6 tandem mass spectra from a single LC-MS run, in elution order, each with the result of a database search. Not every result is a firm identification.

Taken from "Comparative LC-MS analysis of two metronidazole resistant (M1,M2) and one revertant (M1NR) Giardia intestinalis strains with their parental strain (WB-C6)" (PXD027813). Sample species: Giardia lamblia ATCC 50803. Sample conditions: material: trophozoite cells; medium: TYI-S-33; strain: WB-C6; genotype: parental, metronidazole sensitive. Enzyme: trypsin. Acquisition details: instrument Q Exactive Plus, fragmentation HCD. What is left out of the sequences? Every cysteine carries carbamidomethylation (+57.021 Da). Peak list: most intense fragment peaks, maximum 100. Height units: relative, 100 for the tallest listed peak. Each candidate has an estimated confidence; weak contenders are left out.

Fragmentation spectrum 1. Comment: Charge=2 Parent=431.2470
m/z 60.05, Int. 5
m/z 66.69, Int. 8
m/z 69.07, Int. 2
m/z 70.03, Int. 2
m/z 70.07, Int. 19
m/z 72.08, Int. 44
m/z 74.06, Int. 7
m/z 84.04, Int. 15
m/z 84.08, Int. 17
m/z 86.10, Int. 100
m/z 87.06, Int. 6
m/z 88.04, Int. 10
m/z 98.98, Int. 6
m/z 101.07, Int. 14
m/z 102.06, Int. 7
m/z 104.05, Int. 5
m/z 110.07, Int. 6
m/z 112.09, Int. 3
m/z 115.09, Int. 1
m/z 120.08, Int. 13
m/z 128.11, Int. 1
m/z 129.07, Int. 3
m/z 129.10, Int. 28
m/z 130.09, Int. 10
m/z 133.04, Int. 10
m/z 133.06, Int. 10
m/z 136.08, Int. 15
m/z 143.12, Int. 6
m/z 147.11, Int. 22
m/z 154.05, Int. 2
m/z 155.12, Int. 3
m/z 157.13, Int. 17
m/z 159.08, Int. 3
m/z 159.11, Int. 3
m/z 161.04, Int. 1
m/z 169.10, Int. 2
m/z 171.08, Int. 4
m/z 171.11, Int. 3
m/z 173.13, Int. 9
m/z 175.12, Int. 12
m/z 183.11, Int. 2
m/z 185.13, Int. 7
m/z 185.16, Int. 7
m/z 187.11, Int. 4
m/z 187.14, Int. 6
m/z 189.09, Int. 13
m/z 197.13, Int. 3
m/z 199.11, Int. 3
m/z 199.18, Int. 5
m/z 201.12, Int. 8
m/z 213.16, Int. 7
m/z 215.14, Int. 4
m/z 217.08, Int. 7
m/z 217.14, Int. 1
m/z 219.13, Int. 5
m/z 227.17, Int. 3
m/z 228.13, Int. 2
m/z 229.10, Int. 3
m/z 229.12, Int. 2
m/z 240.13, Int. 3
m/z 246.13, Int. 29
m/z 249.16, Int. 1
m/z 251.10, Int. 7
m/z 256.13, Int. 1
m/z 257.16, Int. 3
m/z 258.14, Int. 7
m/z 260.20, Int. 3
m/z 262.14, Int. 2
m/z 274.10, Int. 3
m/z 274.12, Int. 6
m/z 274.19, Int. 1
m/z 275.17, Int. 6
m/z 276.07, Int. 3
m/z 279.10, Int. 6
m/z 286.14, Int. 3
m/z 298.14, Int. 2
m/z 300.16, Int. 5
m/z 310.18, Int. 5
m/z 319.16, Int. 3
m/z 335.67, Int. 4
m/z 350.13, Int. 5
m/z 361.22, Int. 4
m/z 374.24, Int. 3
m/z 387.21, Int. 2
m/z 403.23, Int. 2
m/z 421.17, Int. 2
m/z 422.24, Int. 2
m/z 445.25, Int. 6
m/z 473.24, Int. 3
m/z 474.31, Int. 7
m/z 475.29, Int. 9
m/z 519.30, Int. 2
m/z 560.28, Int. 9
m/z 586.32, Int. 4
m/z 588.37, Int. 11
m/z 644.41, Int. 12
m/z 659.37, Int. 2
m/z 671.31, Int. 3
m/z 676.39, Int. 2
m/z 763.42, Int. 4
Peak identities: none
Call: unassigned

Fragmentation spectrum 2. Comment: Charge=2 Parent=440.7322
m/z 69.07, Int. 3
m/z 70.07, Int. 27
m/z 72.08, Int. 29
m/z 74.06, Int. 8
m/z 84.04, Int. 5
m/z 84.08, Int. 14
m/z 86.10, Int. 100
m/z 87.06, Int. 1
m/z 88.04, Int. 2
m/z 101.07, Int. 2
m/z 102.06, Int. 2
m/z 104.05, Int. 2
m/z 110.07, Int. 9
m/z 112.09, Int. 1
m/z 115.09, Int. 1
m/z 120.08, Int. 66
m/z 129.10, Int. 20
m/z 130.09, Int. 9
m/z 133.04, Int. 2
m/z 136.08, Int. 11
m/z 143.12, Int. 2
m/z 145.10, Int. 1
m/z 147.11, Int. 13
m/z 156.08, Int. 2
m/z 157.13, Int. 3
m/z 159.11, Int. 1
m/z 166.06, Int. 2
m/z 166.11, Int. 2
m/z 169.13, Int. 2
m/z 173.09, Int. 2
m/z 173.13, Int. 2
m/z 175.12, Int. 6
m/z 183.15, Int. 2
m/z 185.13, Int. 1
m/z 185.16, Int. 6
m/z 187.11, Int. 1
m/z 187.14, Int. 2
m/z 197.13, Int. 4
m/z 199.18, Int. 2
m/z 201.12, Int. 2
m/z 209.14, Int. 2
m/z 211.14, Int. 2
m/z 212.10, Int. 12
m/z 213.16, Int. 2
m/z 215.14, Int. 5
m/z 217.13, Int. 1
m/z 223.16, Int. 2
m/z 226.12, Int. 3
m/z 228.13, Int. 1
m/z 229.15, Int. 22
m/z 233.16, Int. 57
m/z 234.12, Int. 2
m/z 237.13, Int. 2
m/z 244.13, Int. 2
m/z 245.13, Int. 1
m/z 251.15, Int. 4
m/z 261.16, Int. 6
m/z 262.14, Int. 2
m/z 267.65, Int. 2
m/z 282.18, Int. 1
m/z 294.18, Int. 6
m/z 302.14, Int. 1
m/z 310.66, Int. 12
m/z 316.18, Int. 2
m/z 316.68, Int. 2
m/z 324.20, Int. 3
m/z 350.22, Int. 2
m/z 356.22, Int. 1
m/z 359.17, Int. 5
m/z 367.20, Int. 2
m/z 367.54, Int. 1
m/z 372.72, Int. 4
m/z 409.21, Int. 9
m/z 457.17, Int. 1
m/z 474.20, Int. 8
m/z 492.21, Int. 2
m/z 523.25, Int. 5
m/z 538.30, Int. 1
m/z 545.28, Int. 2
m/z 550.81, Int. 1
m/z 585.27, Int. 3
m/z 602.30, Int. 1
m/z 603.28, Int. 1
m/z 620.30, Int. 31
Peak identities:
- immonium P, 70.07
- immonium K-NH3, 84.08
- immonium L/I, 86.10
- immonium N, 87.06
- immonium D, 88.04
- immonium F, 120.08
- y(1)-H2O, 129.10
- y(1)-NH3, 130.09
- y(1), 147.11
- internal-IP-CO, 183.15
- internal-IP, 211.14
- internal-PN, 212.10
- a(2), 233.16
- y(2)-H2O, 244.13
- b(2), 261.16
- y(2), 262.14
- y(5)-NH3 2+, 302.14
- y(5) 2+, 310.66
- internal-PNF, 359.17
- y(3), 409.21
- internal-PNFD, 474.20
- y(4), 523.25
- b(5)-NH3, 602.30
- y(5), 620.30
Call: FIPNFDK
Conf.: strong
Lower-ranked matches: nothing close
Elemental formula: C43H61N9O11; Matched intensity: 67%

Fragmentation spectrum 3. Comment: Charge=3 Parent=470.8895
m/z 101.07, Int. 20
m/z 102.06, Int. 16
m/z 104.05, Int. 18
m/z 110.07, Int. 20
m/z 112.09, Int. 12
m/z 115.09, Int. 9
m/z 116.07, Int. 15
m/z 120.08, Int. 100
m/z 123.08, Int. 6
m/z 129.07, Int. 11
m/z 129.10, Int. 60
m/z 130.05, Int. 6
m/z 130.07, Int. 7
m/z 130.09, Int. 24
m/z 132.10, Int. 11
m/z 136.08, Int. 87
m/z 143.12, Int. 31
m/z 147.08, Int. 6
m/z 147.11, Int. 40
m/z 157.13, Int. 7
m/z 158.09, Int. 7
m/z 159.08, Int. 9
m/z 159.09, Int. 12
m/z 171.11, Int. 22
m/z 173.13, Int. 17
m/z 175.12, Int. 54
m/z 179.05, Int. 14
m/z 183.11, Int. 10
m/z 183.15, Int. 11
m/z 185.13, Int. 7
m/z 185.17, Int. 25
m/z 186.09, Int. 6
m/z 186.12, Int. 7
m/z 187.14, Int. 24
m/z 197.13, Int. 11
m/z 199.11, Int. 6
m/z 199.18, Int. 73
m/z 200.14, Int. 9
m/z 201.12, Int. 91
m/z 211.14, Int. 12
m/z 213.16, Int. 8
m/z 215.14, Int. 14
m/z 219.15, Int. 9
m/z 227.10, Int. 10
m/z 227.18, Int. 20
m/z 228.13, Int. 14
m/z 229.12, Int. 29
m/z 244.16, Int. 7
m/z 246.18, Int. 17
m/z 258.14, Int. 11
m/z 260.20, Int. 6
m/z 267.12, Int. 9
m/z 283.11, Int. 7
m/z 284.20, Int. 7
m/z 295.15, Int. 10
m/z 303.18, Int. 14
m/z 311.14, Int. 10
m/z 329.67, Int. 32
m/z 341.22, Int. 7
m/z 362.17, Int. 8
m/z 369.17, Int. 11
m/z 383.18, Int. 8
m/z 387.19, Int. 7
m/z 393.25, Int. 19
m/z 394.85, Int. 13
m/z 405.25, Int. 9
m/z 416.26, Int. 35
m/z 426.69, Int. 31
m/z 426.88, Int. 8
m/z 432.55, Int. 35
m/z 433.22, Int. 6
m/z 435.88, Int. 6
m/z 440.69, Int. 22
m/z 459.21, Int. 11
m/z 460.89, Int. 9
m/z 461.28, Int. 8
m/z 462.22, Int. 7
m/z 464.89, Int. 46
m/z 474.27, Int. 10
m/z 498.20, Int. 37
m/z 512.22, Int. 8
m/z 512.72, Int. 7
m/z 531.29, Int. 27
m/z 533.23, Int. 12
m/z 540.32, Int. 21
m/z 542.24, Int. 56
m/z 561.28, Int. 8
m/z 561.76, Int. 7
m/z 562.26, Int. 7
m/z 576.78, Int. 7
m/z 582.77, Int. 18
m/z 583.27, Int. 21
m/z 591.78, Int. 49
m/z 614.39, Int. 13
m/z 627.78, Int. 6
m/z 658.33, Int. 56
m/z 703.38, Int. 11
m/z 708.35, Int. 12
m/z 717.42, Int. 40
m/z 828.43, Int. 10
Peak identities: none
Call: unassigned

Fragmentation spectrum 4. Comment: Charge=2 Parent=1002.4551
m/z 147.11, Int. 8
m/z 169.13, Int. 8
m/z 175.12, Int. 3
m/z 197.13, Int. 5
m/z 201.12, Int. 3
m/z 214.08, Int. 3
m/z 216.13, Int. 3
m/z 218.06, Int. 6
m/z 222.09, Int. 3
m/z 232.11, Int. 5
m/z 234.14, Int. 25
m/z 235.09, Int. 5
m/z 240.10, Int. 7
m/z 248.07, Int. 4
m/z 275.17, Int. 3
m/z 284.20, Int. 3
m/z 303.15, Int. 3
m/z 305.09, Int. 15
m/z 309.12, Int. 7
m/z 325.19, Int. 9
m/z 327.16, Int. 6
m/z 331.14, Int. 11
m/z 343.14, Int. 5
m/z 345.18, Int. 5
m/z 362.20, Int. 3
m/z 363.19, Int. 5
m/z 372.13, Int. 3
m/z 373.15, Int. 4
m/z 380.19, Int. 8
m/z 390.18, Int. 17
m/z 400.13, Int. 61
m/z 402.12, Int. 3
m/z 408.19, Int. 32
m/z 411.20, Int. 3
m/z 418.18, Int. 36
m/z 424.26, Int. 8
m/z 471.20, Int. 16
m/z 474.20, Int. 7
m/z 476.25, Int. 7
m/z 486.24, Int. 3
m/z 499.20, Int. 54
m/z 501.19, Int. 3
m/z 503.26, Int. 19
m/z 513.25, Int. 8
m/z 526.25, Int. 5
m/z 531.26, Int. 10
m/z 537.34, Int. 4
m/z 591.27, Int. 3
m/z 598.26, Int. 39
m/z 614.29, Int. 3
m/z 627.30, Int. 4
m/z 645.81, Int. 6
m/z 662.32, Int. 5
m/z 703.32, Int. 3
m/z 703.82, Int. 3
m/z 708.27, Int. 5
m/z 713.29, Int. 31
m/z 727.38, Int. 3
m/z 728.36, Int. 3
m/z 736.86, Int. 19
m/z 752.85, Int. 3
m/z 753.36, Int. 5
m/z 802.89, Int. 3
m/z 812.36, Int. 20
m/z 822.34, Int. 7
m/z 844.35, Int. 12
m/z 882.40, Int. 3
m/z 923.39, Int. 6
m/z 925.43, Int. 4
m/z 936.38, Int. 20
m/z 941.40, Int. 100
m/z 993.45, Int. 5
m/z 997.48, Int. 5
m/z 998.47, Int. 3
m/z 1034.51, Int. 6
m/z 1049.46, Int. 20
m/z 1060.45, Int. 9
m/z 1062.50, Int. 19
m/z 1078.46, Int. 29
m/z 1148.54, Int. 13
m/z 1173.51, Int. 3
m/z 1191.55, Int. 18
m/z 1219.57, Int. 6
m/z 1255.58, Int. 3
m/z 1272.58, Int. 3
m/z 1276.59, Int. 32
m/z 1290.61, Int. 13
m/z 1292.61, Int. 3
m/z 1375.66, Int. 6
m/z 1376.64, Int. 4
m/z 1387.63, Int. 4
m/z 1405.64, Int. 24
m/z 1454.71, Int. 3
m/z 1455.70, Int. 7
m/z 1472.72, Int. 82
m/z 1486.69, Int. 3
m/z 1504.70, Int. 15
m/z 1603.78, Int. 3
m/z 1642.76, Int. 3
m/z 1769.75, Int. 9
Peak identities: none
Call: no confident match

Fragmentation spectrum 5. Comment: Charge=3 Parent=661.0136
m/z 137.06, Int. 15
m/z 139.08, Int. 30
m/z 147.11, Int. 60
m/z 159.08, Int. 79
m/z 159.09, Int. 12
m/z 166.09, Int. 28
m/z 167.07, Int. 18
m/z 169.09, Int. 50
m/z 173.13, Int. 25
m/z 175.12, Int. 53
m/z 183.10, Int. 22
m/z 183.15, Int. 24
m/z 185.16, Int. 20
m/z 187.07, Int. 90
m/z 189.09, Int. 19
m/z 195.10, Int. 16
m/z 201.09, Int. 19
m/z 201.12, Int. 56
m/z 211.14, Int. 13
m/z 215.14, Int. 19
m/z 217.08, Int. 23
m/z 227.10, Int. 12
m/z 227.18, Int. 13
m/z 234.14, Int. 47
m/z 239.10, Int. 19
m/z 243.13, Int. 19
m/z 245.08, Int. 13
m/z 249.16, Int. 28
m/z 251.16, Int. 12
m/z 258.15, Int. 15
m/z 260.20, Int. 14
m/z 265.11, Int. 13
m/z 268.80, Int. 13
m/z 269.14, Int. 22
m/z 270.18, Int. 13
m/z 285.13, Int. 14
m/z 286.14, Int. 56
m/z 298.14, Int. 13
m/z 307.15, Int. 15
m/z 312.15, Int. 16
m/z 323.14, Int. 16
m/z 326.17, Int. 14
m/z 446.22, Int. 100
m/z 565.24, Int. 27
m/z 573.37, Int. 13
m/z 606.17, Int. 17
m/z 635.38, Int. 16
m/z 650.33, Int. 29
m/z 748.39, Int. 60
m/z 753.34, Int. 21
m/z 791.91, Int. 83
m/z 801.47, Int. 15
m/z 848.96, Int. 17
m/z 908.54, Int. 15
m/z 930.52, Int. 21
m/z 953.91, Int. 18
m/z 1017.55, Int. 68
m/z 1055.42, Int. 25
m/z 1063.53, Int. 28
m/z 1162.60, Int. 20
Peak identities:
- y(1), 147.11
- a(2), 159.08
- y(3)-H2O 2+, 166.09
- internal-LS-CO, 173.13
- b(2), 187.07
- internal-LS, 201.12
- internal-EL-CO, 215.14
- y(2), 234.14
- internal-EL, 243.13
- a(3), 258.15
- b(3), 286.14
- y(4), 446.22
- y(11) 2+, 650.33
- y(13) 2+, 748.39
- y(14) 2+, 791.91
- y(9), 1063.53
- y(10), 1162.60
Call: DAVLSPVHVVEELFPDSK
Conf.: very strong
Lower-ranked matches: nothing close
Elemental formula: C90H141N21O29; Matched intensity: 48%

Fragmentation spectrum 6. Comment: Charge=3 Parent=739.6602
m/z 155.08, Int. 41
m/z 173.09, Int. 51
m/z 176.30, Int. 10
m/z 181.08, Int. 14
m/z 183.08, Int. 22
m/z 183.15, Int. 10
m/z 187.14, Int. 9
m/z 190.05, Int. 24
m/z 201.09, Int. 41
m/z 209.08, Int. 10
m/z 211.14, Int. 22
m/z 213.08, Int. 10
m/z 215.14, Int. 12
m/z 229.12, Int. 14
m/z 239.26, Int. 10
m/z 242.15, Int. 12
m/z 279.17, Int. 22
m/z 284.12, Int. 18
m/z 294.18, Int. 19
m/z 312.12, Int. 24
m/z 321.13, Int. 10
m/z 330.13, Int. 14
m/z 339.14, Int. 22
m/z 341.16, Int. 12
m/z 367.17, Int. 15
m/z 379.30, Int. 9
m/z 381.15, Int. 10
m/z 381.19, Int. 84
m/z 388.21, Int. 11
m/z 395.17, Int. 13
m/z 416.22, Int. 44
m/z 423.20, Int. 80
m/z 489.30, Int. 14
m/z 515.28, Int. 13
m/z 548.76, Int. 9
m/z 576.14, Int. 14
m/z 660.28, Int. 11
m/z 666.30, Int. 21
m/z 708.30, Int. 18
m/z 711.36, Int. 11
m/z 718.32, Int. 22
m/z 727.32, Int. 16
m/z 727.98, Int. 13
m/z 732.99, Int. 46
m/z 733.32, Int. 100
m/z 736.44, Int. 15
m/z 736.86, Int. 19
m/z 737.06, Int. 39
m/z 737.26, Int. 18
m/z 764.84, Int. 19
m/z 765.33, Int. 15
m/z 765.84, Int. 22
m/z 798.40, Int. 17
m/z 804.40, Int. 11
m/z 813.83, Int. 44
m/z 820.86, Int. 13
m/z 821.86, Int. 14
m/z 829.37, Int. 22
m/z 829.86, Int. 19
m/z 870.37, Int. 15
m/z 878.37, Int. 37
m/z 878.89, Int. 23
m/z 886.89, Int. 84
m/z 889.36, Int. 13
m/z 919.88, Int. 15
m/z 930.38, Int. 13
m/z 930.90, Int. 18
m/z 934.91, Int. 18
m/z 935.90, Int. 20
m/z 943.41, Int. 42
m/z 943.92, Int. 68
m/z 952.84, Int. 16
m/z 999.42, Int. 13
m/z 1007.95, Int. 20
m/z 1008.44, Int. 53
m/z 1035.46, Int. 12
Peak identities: none
Call: not identified